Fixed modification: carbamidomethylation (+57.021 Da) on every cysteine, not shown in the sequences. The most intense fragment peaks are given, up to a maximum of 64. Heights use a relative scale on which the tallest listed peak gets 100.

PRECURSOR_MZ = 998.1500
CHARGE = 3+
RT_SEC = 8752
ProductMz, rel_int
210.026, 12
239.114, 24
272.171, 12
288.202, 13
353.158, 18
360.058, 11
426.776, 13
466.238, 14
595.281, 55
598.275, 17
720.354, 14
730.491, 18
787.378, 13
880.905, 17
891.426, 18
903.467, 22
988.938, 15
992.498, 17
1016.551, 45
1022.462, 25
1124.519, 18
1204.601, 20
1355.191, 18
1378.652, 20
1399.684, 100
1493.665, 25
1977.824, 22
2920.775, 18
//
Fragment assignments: 288.202 is y(2), 891.426 is y(7), 1022.462 is y(8), 1378.652 is y(12), 1493.665 is y(13), 988.938 is y(17)++, 903.467 is b(9), 1016.551 is b(10)
Candidate: LTSLSGSEKLPEWADGPTTMDDMIELR
P(correct): 90%
Formula: C128H206N32O46S2
Calculated monoisotopic mass: 2991.4205 Da
Share of listed intensity explained: 29%
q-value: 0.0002
Protein match: Translational repressor ifet-1 (ifet-1, Q20898)
Protein positions: 189-215
Organism: Caenorhabditis elegans
Observed mass: 2991.428 Da
Order not shown by the fragments: L1-K9, P11-A14, G16-T19, D21-E25, L26-R27

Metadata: Organism of origin: Caenorhabditis elegans. Sample conditions: material: whole worms; extract: tryptic digest of worm lysate. Proteins were digested with trypsin. Source instrument: Q Exactive.